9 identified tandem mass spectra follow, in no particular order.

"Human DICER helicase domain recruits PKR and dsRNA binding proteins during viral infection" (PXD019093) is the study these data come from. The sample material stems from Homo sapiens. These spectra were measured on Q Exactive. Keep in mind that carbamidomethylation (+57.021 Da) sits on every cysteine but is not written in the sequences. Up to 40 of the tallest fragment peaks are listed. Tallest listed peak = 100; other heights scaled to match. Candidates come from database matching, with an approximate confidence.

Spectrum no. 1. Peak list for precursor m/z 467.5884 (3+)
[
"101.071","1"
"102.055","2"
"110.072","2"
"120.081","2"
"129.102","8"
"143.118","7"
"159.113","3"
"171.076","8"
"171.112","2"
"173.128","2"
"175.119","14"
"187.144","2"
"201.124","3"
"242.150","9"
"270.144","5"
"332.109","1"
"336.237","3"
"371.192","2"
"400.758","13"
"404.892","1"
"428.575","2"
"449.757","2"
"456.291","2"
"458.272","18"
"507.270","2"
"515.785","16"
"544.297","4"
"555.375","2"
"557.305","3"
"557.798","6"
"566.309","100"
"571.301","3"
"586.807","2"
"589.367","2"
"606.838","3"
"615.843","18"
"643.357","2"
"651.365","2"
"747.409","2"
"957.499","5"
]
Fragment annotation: 175.119 -> y1 +R, 336.237 -> y5^2+, 400.758 -> y6^2+ +E, 458.272 -> y7^2+ +D, 515.785 -> y8^2+ +D, 566.309 -> y9^2+ +T, 615.843 -> y10^2+ +V, 651.365 -> y11^2+ +A, 171.076 -> b2 +(ac)-GA, 270.144 -> b3 +V, 371.192 -> b4 +T, 555.375 -> y4-NH3, 449.757 -> y7-NH3^2+, 507.270 -> y8-NH3^2+, 557.305 -> y9-H2O^2+, 557.798 -> y9-NH3^2+, 606.838 -> y10-H2O^2+, 242.150 -> a3, 143.118 -> AV-CO internal, 171.112 -> AV internal, 173.128 -> VT-CO internal, 201.124 -> VT internal, 332.109 -> TDD internal, 102.055 -> imm E
Candidates: {"(ac)-GAVTDDEVIRKR": "99%"}
Elemental formula: C58H101N19O21
Cleavages seen: 8 of 11
Stretches of unproven order: V8-K11

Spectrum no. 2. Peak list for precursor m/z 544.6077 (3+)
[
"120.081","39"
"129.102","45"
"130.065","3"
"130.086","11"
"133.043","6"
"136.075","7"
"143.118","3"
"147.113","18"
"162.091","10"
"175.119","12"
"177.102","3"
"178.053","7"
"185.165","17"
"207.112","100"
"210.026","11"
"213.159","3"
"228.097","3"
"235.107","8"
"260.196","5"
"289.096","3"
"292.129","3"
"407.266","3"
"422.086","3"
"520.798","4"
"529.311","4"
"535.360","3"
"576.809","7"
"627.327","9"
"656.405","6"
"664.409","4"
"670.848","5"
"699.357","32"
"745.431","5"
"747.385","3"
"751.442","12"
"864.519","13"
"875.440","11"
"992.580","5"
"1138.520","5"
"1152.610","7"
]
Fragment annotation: 147.113 -> y1 +K, 260.196 -> y2 +I, 407.266 -> y3 +F, 535.360 -> y4 +K, 664.409 -> y5 +E, 751.442 -> y6 +S, 864.519 -> y7 +L, 992.580 -> y8 +Q, 1152.610 -> y9 +C, 576.809 -> y9^2+, 627.327 -> y10^2+ +T, 670.848 -> y11^2+ +S, 699.357 -> y12^2+ +G, 235.107 -> b2 +SF, 292.129 -> b3 +G, 129.102 -> y1-H2O, 130.086 -> y1-NH3, 207.112 -> a2, 289.096 -> CQ internal, 120.081 -> imm F, 133.043 -> imm C(cam)
Candidates: {"SFGSTCQLSEKFIK": "99%"}
Elemental formula: C72H114N18O23S
Cleavages seen: 12 of 13
Stretches of unproven order: S1-F2

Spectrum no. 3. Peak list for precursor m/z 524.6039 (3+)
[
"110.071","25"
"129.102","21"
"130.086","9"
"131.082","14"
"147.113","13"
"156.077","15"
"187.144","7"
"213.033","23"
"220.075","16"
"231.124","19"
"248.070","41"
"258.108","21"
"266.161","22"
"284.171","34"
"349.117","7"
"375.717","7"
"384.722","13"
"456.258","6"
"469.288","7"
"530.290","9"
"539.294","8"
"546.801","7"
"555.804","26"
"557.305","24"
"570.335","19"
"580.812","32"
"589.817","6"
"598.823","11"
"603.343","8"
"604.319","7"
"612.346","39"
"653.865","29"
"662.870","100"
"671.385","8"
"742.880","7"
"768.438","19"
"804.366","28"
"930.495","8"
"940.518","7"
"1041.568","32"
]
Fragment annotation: 147.113 -> y1 +K, 284.171 -> y2 +H, 469.288 -> y4 +GK, 570.335 -> y5 +T, 671.385 -> y6 +T, 768.438 -> y7 +P, 384.722 -> y7^2+, 555.804 -> y10^2+ +ARD, 612.346 -> y11^2+ +L, 662.870 -> y12^2+ +T, 742.880 -> y13^2+ +C, 248.070 -> b2 +SC, 349.117 -> b3 +T, 804.366 -> b7, 129.102 -> y1-H2O, 130.086 -> y1-NH3, 266.161 -> y2-H2O, 375.717 -> y7-H2O^2+, 546.801 -> y10-H2O^2+, 603.343 -> y11-H2O^2+, 653.865 -> y12-H2O^2+, 220.075 -> a2, 456.258 -> LARD internal, 110.071 -> imm H
Candidates: {"SCTLARDPTTGKHK": "99%"}
Elemental formula: C64H110N22O22S
Cleavages seen: 10 of 13
Stretches of unproven order: A5-D7, G11-K12

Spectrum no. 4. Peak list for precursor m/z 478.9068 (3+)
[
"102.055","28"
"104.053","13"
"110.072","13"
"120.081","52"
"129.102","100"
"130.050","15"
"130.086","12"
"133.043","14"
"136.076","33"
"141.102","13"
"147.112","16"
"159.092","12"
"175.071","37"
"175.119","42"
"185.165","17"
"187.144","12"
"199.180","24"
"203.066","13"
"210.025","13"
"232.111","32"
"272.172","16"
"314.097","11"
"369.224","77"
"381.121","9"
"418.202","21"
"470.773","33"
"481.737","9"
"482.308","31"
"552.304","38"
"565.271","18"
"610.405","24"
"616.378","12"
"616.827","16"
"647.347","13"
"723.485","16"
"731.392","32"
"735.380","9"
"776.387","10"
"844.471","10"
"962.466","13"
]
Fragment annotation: 175.119 -> y1 +R, 272.172 -> y2 +P, 369.224 -> y3 +P, 482.308 -> y4 +I, 610.405 -> y5 +K, 723.485 -> y6 +L, 470.773 -> y8^2+ +GC, 552.304 -> y9^2+ +Y, 616.827 -> y10^2+ +E, 203.066 -> b2 +DS, 314.097 -> b3-H2O, 175.071 -> a2, 381.121 -> YGC internal, 102.055 -> imm E, 133.043 -> imm C(cam), 136.076 -> imm Y
Candidates: {"DSEYGCLKIPPR": "99%"}
Elemental formula: C62H99N17O20S
Cleavages seen: 9 of 11
Stretches of unproven order: D1-S2, G5-C6

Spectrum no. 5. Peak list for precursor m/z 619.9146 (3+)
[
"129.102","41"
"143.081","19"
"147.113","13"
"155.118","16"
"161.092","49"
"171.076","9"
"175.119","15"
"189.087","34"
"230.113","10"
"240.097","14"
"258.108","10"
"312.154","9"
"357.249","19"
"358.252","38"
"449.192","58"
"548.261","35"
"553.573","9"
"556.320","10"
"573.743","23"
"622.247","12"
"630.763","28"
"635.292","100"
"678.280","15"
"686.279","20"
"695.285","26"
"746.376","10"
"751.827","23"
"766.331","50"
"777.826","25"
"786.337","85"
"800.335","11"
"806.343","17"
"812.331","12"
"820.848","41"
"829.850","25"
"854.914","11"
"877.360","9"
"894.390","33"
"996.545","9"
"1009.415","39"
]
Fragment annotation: 175.119 -> y1 +R, 449.192 -> y3 +NC, 548.261 -> y4 +V, 635.292 -> y5 +S, 766.331 -> y6 +M, 894.390 -> y7 +Q, 1009.415 -> y8 +D, 573.743 -> y9^2+ +H, 630.763 -> y10^2+ +N, 695.285 -> y11^2+ +E, 751.827 -> y12^2+ +L, 189.087 -> b2 +TS, 877.360 -> y7-NH3, 622.247 -> y10-NH3^2+, 686.279 -> y11-H2O^2+, 786.337 -> y13-H3PO4^2+, 829.850 -> y14-H3PO4^2+, 171.076 -> b2-H2O, 258.108 -> b3-H3PO4, 161.092 -> a2
Candidates: {"TSS(ph)LENHDQMSVNCR": "95%"}
Elemental formula: C68H113N24O31PS2
Cleavages seen: 12 of 14
Stretches of unproven order: T1-S2, N13-C14

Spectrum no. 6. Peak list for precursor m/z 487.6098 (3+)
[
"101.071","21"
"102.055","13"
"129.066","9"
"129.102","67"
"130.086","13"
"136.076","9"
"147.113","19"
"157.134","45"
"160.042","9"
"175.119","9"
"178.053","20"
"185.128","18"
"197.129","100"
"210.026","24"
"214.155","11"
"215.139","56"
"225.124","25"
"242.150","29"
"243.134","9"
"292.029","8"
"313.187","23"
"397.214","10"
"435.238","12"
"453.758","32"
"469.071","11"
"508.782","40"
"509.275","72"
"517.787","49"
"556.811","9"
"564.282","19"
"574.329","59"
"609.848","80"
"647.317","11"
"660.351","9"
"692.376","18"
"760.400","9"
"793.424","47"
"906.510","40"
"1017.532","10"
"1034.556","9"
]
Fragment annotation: 147.113 -> y1 +K, 435.238 -> y3 +CK, 564.282 -> y4 +E, 692.376 -> y5 +K, 793.424 -> y6 +T, 397.214 -> y6^2+, 906.510 -> y7 +I, 453.758 -> y7^2+, 517.787 -> y8^2+ +Q, 574.329 -> y9^2+ +L, 609.848 -> y10^2+ +A, 243.134 -> b2 +EL, 129.102 -> y1-H2O, 130.086 -> y1-NH3, 1017.532 -> y8-NH3, 508.782 -> y8-H2O^2+, 509.275 -> y8-NH3^2+, 225.124 -> b2-H2O, 102.055 -> a1, 215.139 -> a2, 157.134 -> LA-CO internal, 185.128 -> LA internal, 214.155 -> LQ-CO internal, 242.150 -> LQ internal, 313.187 -> ALQ internal, 101.071 -> imm Q
Candidates: {"ELALQITKECKK": "99%"}
Elemental formula: C63H113N17O20S
Cleavages seen: 9 of 11
Stretches of unproven order: E1-L2, C10-K11

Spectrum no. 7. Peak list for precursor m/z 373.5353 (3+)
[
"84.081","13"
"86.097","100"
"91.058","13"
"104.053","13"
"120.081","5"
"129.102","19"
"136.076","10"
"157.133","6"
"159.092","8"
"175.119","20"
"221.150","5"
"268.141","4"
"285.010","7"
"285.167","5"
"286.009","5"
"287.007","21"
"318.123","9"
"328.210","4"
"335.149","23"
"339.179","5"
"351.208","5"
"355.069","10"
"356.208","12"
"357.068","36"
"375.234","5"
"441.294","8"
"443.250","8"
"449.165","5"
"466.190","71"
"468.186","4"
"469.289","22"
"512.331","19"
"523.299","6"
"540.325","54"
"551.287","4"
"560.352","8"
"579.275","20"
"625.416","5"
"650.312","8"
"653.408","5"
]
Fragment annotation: 175.119 -> y1 +R, 335.149 -> y2 +C, 466.190 -> y3 +M, 579.275 -> y4 +I, 650.312 -> y5 +A, 285.167 -> b2 +QR, 356.208 -> b3 +A, 469.289 -> b4 +L, 540.325 -> b5 +A, 653.408 -> b6 +I, 318.123 -> y2-NH3, 449.165 -> y3-NH3, 268.141 -> b2-NH3, 339.179 -> b3-NH3, 523.299 -> b5-NH3, 328.210 -> a3, 441.294 -> a4, 512.331 -> a5, 625.416 -> a6, 86.097 -> imm L/I, 104.053 -> imm M
Candidates: {"QRALAIMCR": "99%"}
Elemental formula: C45H83N17O12S2
Cleavages seen: 7 of 8
Stretches of unproven order: Q1-R2

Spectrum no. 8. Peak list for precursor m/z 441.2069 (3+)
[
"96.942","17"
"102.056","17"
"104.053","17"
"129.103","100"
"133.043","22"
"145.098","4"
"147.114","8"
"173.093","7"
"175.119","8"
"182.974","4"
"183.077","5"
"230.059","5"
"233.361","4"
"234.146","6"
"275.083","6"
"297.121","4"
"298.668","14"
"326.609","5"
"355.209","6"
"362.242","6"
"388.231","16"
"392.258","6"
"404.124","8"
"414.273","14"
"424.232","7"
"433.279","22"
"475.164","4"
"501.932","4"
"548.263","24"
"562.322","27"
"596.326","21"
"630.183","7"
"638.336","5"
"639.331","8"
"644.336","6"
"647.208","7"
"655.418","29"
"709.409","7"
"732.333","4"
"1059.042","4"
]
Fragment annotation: 147.114 -> y1 +K, 234.146 -> y2 +S, 362.242 -> y3 +K, 433.279 -> y4 +A, 562.322 -> y5 +E, 424.232 -> y8^2+ +GDI, 275.083 -> b2 +CN, 404.124 -> b3 +E, 475.164 -> b4 +A, 647.208 -> b6 +GD, 129.103 -> y1-H2O, 630.183 -> b6-NH3, 133.043 -> a1, 102.056 -> imm E
Candidates: {"CNEAGDIEAKSK": "99%"}
Elemental formula: C52H88N16O22S
Cleavages seen: 9 of 11
Stretches of unproven order: C1-N2, G5-D6

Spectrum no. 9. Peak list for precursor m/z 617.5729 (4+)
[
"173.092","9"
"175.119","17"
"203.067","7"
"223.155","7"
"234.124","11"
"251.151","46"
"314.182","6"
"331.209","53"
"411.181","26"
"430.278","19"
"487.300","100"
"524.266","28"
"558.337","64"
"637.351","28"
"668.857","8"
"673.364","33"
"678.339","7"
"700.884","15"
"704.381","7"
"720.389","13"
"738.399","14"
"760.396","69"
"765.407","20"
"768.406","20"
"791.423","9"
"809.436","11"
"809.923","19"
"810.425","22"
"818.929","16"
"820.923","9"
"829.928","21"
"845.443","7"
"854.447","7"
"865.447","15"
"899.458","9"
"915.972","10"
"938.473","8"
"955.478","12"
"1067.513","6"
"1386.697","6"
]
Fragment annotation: 175.119 -> y1 +R, 331.209 -> y3 +GV, 430.278 -> y4 +V, 487.300 -> y5 +G, 558.337 -> y6 +A, 673.364 -> y7 +D, 760.396 -> y8 +S, 700.884 -> y14^2+, 765.407 -> y15^2+ +E, 829.928 -> y16^2+ +E, 865.447 -> y17^2+ +A, 915.972 -> y18^2+ +T, 251.151 -> b2 +LH, 411.181 -> b3 +C, 524.266 -> b4 +L, 637.351 -> b5 +L, 738.399 -> b6 +T, 809.436 -> b7 +A, 938.473 -> b8 +E, 1067.513 -> b9 +E, 668.857 -> b11^2+ +LR, 704.381 -> b12^2+ +A, 768.406 -> b13^2+ +Q, 818.929 -> b14^2+ +T, 854.447 -> b15^2+ +A, 955.478 -> b17^2+ +SD, 314.182 -> y3-NH3, 820.923 -> y16-H2O^2+, 720.389 -> b6-H2O, 791.423 -> b7-H2O, 809.923 -> b14-H2O^2+, 845.443 -> b15-H2O^2+, 223.155 -> a2, 173.092 -> TA internal, 203.067 -> SD internal, 810.425 -> b14-H2O^2+ iso1
Candidates: {"LHCLLTAEELRAQTASDAGVGVR": "99%"}
Elemental formula: C103H175N33O35S
Cleavages seen: 19 of 22
Stretches of unproven order: L1-H2, L10-R11, G21-V22